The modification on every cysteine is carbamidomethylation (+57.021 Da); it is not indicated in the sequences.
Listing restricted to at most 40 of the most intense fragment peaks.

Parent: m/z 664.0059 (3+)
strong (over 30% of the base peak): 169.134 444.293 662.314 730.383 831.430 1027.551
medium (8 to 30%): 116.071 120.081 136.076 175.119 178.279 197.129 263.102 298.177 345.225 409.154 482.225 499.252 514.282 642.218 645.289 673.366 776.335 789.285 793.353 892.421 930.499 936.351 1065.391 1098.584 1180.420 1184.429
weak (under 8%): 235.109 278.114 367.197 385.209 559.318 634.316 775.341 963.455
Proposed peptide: PSSINYMVAPVTGNDVGIR
Confidence: secure
Other possibilities: none found
Modifications: none; Chemical formula: C86H140N24O28S; Cleavages seen: 14 of 18; Measured neutral mass: 1988.996 Da
Annotation: 831.43 y8, 1027.55 y10, 662.31 b6, 730.38 y7, 444.29 y4, 169.13 int. PV-28, 930.50 y9, 499.25 b5, 136.08 immonium Y, 793.35 b7, 175.12 y1, 197.13 int. PV, 645.29 b6-17, 1098.58 y11, 345.23 y3, 514.28 y10^2, 776.34 b7-17, 892.42 b8, 673.37 y6, 409.15 int. NYM, 482.23 b5-17, 298.18 int. PVT, 278.11 int. NY, 963.46 b9, 634.32 a6, 367.20 b4-18, 559.32 y5, 385.21 b4, 775.34 b7-18

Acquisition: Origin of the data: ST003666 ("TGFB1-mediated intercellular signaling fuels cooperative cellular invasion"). The sample derives from Homo sapiens. The study asks how leader and follower cell subpopulations, isolated from a collectively invading cancer cell population by image-guided selection (SaGA), communicate during cooperative invasion. Conditioned media from the two subpopulations were compared by label-free proteomics to define differences in their secreted proteins. Conditions of this sample: material: conditioned medium; strain: follower subpopulation. enzyme=trypsin. The measurements used Thermo Orbitrap Fusion Lumos Tribrid as the mass spectrometer and HCD for fragmentation.